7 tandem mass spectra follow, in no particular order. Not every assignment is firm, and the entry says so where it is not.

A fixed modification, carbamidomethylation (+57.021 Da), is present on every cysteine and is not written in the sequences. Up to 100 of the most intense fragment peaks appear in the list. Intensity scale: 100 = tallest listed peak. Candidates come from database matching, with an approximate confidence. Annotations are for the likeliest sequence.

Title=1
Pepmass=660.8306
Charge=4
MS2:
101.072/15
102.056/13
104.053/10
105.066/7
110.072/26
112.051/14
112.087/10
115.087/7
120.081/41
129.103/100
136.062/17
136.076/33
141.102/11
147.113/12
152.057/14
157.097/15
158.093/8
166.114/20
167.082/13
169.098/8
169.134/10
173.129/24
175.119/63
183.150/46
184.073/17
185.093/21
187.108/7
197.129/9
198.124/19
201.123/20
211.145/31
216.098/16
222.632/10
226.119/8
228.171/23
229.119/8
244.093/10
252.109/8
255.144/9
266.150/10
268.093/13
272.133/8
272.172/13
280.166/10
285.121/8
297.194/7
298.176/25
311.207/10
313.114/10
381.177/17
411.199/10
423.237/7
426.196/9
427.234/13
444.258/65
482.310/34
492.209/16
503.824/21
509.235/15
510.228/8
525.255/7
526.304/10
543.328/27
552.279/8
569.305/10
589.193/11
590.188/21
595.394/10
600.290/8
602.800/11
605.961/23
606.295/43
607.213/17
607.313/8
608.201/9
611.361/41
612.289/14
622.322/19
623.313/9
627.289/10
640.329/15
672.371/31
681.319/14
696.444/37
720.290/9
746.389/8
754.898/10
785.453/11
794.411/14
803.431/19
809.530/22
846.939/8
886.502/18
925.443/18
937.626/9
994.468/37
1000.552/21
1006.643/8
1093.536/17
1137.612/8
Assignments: a1 at 101.072; immonium E at 102.056; immonium H at 110.072; immonium R-NH3 at 112.087; y1-NH3 at 158.093; y1 at 175.119; a2 at 216.098; y4++ at 222.632; b2 at 244.093; int PLS-H2O at 280.166; int PLS at 298.176; b3-H3PO4 at 313.114; b4-H3PO4 at 426.196; y4-NH3 at 427.234; y4 at 444.258; y5-NH3 at 526.304; y5 at 543.328; y10++ at 569.305; b5-H2O at 607.213; b5-NH3 at 608.201; b6-H3PO4 at 640.329; y6 at 672.371; b6-H2O at 720.290; y14-NH3++ at 746.389; y14++ at 754.898; y7 at 785.453; y15-H2O++ at 794.411; y15++ at 803.431; y16++ at 846.939; y8 at 886.502; y9 at 1000.552; y10 at 1137.612
Putative peptide: QDS(+79.97)LTIPLSPSVANHNTIEVPATR
Estimated confidence: 85%
Also possible: QDSLT(+79.97)IPLSPSVANHNTIEVPATR (10%)
The site of the modification is ambiguous.
Theoretical neutral mass: 2639.2956 Da; Explained intensity: 32%; Cleavages seen: 12 of 23; Stretches of unproven order: Q1-D2, S3-L8, S11-N14, P21-T23

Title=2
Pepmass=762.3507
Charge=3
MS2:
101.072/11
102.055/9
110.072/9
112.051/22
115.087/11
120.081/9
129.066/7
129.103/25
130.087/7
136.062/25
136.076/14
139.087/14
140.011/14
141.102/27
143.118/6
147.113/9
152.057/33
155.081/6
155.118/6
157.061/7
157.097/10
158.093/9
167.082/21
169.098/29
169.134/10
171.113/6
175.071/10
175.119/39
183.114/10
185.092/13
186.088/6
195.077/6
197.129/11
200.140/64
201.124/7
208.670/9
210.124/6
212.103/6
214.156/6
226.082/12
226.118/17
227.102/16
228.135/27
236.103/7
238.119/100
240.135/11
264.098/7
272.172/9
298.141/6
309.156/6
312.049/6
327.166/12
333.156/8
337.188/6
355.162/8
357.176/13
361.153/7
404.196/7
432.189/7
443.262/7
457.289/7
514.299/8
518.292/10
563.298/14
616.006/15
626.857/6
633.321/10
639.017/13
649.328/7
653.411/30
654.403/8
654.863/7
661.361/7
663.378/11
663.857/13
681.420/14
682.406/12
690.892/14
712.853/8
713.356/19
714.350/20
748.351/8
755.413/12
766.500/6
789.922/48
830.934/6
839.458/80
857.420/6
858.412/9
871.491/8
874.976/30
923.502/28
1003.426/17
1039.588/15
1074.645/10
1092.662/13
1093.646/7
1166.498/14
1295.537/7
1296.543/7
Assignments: immonium Q at 101.072; immonium E at 102.055; b2-H2O at 157.061; y1-NH3 at 158.093; b2 at 175.071; y1 at 175.119; y12++ at 626.857; y6 at 661.361; y13++ at 690.892; y14++ at 755.413; y15-H3PO4++ at 789.922; y16-H3PO4++ at 839.458; y8 at 871.491; y17-H3PO4++ at 874.976; y18-H3PO4++ at 923.502; y10 at 1039.588
Putative peptide: SSS(+79.97)PAVS(+79.97)EQGRPAPINTTLGR
Estimated confidence: 85%
Also possible: S(+79.97)SSPAVS(+79.97)EQGRPAPINTTLGR (5%); SS(+79.97)SPAVS(+79.97)EQGRPAPINTTLGR (5%)
The site of the modification is ambiguous.
Theoretical neutral mass: 2284.0250 Da; Explained intensity: 23%; Cleavages seen: 8 of 20; Stretches of unproven order: S3-S7, G10-R11, P12-A13, P14-I15, N16-G20

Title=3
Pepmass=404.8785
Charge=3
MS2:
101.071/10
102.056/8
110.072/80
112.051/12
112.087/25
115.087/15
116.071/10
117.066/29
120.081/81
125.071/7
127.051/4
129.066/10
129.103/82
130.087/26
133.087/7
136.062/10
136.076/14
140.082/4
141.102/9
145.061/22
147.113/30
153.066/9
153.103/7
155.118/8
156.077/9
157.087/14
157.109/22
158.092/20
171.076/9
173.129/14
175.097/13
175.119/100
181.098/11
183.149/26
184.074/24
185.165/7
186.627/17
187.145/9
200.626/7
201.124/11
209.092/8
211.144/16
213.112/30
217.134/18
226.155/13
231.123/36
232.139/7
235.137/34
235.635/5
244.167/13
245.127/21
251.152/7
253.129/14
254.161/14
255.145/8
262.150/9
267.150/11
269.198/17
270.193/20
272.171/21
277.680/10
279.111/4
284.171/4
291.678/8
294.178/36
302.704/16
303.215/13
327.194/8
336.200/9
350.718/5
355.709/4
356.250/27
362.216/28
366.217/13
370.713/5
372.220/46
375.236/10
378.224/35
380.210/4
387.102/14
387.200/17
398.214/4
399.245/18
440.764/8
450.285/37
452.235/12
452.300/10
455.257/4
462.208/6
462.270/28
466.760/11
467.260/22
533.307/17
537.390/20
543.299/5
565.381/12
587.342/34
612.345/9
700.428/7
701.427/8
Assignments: immonium R-NH3 at 112.087; b2++ at 157.109; y1-NH3 at 158.092; y1 at 175.119; b3++ at 200.626; b4-H3PO4++ at 235.137; y2-NH3 at 245.127; y2 at 262.150; b5-H3PO4++ at 291.678; b6-H3PO4++ at 327.194; b7-H3PO4++ at 370.713; precursor-H3PO4+++ at 372.220; y3 at 375.236; y4 at 462.270; y5 at 533.307
Putative peptide: RRSS(+79.97)LASLSR
Estimated confidence: 65%
Also possible: RRS(+79.97)SLASLSR (35%)
The site of the modification is ambiguous.

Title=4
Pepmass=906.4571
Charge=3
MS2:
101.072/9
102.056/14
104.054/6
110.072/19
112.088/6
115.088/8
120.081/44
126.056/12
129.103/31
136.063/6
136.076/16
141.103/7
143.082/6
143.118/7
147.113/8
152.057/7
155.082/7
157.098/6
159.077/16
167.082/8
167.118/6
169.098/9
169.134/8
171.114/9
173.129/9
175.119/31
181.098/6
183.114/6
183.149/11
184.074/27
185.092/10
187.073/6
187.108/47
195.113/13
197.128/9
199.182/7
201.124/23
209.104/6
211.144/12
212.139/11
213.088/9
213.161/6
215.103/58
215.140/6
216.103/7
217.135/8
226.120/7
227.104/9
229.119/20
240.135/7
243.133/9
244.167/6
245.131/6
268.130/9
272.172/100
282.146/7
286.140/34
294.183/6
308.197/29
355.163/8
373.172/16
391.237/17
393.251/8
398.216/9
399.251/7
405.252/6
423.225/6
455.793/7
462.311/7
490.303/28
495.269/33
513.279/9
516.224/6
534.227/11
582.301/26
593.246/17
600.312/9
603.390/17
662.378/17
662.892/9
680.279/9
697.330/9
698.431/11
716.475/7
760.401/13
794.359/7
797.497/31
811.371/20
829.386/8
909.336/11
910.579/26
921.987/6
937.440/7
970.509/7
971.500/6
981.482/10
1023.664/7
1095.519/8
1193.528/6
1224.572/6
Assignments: immonium E at 102.056; immonium R-NH3 at 112.088; y1 at 175.119; a2 at 187.108; b2 at 215.103; b3-H2O at 268.130; y2 at 272.172; int SPP at 282.146; b3 at 286.140; int PPV at 294.183; int PPL at 308.197; b4-H2O at 355.163; b4 at 373.172; int PPPV at 391.237; int PPVV at 393.251; y4-H3PO4 at 398.216; int PPLP at 405.252; int PPPVV at 490.303; y5-H3PO4 at 495.269; y6-H3PO4 at 582.301; y5 at 593.246; int PPPVVI at 603.390; y6 at 680.279; y7-H3PO4 at 697.330; y8-H3PO4 at 811.371; y18-H3PO4++ at 921.987; y19-H3PO4++ at 970.509; y10-H3PO4 at 981.482; y11-H3PO4 at 1095.519; y12-H3PO4 at 1224.572
Putative peptide: DVASPPLPPPVVILENGINDSPGS(+79.97)PR
Estimated confidence: 98%
Theoretical neutral mass: 2716.3473 Da; Explained intensity: 45%; Cleavages seen: 7 of 25; Stretches of unproven order: D1-V2, P5-D20, P22-S24

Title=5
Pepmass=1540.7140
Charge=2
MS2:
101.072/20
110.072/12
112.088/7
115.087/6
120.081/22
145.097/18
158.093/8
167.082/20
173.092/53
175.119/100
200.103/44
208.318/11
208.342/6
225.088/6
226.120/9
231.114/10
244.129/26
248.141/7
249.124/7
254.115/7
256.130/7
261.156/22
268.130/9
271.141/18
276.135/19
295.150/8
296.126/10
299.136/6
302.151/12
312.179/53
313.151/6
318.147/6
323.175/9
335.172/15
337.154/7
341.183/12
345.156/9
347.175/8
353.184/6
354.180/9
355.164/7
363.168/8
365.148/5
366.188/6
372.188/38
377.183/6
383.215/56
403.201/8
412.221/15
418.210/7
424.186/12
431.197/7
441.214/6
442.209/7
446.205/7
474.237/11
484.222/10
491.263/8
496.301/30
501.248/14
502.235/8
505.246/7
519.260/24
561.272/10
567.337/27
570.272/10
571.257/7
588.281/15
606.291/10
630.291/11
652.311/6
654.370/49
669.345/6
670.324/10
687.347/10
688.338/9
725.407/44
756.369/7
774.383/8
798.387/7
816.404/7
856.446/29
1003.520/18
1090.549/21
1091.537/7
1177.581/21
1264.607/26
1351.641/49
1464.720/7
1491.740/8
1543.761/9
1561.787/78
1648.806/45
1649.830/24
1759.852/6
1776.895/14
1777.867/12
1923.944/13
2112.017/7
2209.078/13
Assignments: immonium Q at 101.072; immonium H at 110.072; immonium R-NH3 at 112.088; immonium F at 120.081; a2 at 145.097; y1-NH3 at 158.093; b2 at 173.092; y1 at 175.119; int AQ at 200.103; b3-H2O at 226.120; int TF-H2O at 231.114; b3 at 244.129; int QF-CO at 248.141; int TF at 249.124; int AAQ at 271.141; int QF at 276.135; y2-NH3 at 295.150; y2 at 312.179; int QSP at 313.151; int QFS-H2O at 345.156; int AQF at 347.175; b4-H2O at 354.180; b4-NH3 at 355.164; int QFS at 363.168; y3-NH3 at 366.188; b4 at 372.188; int TFQ at 377.183; y3 at 383.215; int AAQF at 418.210; a5 at 491.263; y4 at 496.301; b5-H2O at 501.248; b5-NH3 at 502.235; b5 at 519.260; int PSTFQ at 561.272; y5 at 567.337; b6-H2O at 588.281; b6 at 606.291; y6 at 654.370; b7-H2O at 687.347; b7-NH3 at 688.338; y7 at 725.407; b8-H3PO4 at 774.383; y16-NH3++ at 816.404; y8 at 856.446; y9 at 1003.520; y10 at 1090.549; y11 at 1177.581; y12 at 1264.607; y13 at 1351.641; y14 at 1464.720; precursor-H3PO4++ at 1491.740; y15-H2O at 1543.761; y15 at 1561.787; y16 at 1648.806; y17-NH3 at 1759.852; y17 at 1776.895; y18 at 1923.944; y20 at 2112.017; y21 at 2209.078
Putative peptide: TAAQFSVS(+79.97)PSTFQSPISSSSFMASALAHR
Estimated confidence: 98%
Theoretical neutral mass: 3079.4111 Da; Explained intensity: 77%; Cleavages seen: 25 of 28; Stretches of unproven order: T1-A2, V7-S8, S10-T11

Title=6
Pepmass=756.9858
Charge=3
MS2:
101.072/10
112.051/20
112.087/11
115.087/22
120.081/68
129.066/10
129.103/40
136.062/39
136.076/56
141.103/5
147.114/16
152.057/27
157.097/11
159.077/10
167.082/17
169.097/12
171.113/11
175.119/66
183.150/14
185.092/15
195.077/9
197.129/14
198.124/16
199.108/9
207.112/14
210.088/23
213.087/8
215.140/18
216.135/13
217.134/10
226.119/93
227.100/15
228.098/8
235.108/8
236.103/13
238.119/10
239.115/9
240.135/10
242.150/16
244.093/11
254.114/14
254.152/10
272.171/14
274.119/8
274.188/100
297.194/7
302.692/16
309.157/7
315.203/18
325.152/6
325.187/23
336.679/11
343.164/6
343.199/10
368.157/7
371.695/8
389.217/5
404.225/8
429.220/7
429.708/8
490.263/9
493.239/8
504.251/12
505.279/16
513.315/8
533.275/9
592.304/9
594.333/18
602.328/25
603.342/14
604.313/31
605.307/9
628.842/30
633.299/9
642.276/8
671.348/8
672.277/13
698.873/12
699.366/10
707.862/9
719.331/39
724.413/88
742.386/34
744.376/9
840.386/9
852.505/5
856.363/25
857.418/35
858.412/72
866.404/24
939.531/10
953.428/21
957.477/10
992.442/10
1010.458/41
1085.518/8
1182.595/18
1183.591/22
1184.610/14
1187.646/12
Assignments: a2 at 101.072; immonium R-NH3 at 112.087; immonium F at 120.081; b2 at 129.066; immonium Y at 136.076; y1 at 175.119; b3 at 242.150; y2 at 274.188; a4 at 315.203; b4-H2O at 325.187; b4 at 343.199; y3 at 389.217; y4 at 490.263; y5 at 604.313; y6 at 719.331; y7 at 866.404; y8 at 953.428; y9-H2O at 992.442; y9 at 1010.458
Putative peptide: GAITGNETAS(+79.97)NYGSFDNTDVR
Estimated confidence: 55%
Also possible: GAITGNET(+79.97)ASNYGSFDNTDVR (35%); GAITGNETASNY(+79.97)GSFDNTDVR (10%)
The site of the modification is ambiguous.

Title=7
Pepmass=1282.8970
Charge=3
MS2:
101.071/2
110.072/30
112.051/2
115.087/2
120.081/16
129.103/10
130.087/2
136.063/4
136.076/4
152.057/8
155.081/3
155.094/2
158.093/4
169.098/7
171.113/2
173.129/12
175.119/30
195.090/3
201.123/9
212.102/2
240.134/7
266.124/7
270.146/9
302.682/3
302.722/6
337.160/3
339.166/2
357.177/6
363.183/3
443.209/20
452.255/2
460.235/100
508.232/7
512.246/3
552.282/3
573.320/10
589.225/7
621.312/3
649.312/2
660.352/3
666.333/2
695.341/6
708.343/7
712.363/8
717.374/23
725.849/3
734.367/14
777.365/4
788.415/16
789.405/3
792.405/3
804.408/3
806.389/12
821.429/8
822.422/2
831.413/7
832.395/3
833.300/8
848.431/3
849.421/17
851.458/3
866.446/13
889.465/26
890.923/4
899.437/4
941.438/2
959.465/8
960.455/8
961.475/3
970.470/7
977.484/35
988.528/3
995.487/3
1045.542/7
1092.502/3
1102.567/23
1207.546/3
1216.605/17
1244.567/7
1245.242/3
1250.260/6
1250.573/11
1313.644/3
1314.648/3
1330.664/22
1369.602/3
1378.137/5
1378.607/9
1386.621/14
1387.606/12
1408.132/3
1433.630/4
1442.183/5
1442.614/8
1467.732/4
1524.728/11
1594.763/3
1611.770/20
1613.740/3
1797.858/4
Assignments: immonium Q at 101.071; immonium H at 110.072; immonium F at 120.081; int PG at 155.081; y1-NH3 at 158.093; int LG at 171.113; a2 at 173.129; y1 at 175.119; int GH at 195.090; b2 at 201.123; int PN at 212.102; int HQ at 266.124; b3-H3PO4 at 270.146; int AHQ at 337.160; b4-H3PO4 at 357.177; y3 at 363.183; y4-NH3 at 443.209; y4 at 460.235; y5 at 573.320; int PNFDD at 589.225; y6 at 660.352; b8-H3PO4 at 712.363; y7 at 717.374; b14-H3PO4++ at 725.849; y15++ at 734.367; y8 at 788.415; y17++ at 806.389; b9-H3PO4 at 849.421; y9 at 889.465; y19-NH3++ at 890.923; y19++ at 899.437; y21-H2O++ at 961.475; y21++ at 970.470; b10-H3PO4 at 977.484; y10 at 988.528; y11 at 1045.542; y23++ at 1092.502; y12 at 1102.567; y25++ at 1207.546; y13 at 1216.605; precursor-H3PO4+++ at 1250.260; y14-NH3 at 1313.644; y14-NH3 isotope at 1314.648; y14 at 1330.664; y28++ at 1386.621; b13 at 1433.630; y15 at 1467.732; y16 at 1524.728; y17-NH3 at 1594.763; y17 at 1611.770; y19 at 1797.858
Putative peptide: SIS(+79.97)SLGNAHQPNFDDEDAASVSGHNNGGVTAGSIPGMR
Estimated confidence: 55%
Also possible: SISS(+79.97)LGNAHQPNFDDEDAASVSGHNNGGVTAGSIPGMR (40%)
The site of the modification is ambiguous.

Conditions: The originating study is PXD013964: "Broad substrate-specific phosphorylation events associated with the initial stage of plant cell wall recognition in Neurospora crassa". Sample origin: Neurospora crassa. For digestion, trypsin was used. The measurements were made on Q Exactive.